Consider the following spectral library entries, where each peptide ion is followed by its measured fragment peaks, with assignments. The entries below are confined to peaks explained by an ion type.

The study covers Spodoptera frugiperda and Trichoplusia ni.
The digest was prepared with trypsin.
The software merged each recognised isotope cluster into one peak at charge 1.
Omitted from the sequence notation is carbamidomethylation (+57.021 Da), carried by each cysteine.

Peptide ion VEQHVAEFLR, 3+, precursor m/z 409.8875
110.072 68 [imm H]
120.081 100 [imm F]
175.119 37 [y1]
201.123 24 [a2]
377.157 12 [internal-EQH-18]
395.166 9 [internal-EQH]
435.272 11 [y3]
635.351 55 [y5]
734.419 38 [y6]
871.477 28 [y7]
981.524 9 [y8-18]
Assignment confidence: near certain

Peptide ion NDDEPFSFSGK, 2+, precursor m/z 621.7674
120.081 58 [imm F]
129.102 56 [y1-18]
130.086 26 [y1-17]
147.113 41 [y1]
202.082 28 [a2]
204.134 23 [y2]
213.051 21 [b2-17]
217.134 15 [internal-PF-28]
230.077 61 [b2]
235.107 15 [internal-FS]
245.076 16 [internal-DE]
245.129 14 [internal-PF]
291.166 42 [y3]
314.150 11 [internal-PFS-18]
328.077 13 [b3-17]
332.161 19 [internal-PFS]
345.104 25 [b3]
438.235 28 [y4]
525.267 39 [y5]
672.336 21 [y6]
769.389 100 [y7]
880.417 12 [y8-18]
1013.458 12 [y9]
Assignment confidence: near certain

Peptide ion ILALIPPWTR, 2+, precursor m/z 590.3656
175.119 22 [y1]
185.128 14 [internal-LA]
199.180 43 [a2]
227.175 53 [b2]
298.212 63 [b3]
383.301 10 [a4]
411.296 11 [b4]
559.296 9 [y4]
639.325 15 [y5-17]
656.350 100 [y5]
769.434 20 [y6]
882.517 8 [y7]
936.532 15 [y8-17]
953.555 36 [y8]
Assignment confidence: near certain

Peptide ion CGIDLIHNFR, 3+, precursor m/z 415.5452
110.072 85 [imm H]
120.081 50 [imm F]
133.043 24 [a1]
158.092 11 [y1-17]
175.119 71 [y1]
201.123 54 [internal-ID-28]
229.118 26 [internal-ID]
251.150 17 [internal-IH]
436.229 28 [y3]
573.288 100 [y4]
686.373 35 [y5]
799.456 11 [y6]
914.482 13 [y7]
Assignment confidence: near certain

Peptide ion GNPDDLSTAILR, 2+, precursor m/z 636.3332
155.045 17 [b2-17]
172.072 19 [b2]
175.119 28 [y1]
185.092 23 [internal-PD-28]
199.180 9 [internal-IL-28]
201.123 3 [internal-LS]
213.087 36 [internal-PD]
227.175 7 [internal-IL]
252.098 8 [b3-17]
271.176 6 [y2-17]
288.203 13 [y2]
328.114 82 [internal-PDD]
367.124 7 [b4-17]
373.208 4 [internal-LSTA]
401.287 9 [y3]
441.199 9 [internal-PDDL]
472.324 16 [y4]
482.152 10 [b5-17]
573.372 33 [y5]
642.388 5 [y6-18]
660.403 100 [y6]
773.487 47 [y7]
870.501 4 [y8-18]
888.514 58 [y8]
985.527 5 [y9-18]
1003.541 62 [y9]
1082.581 7 [y10-18]
1100.594 57 [y10]
Assignment confidence: near certain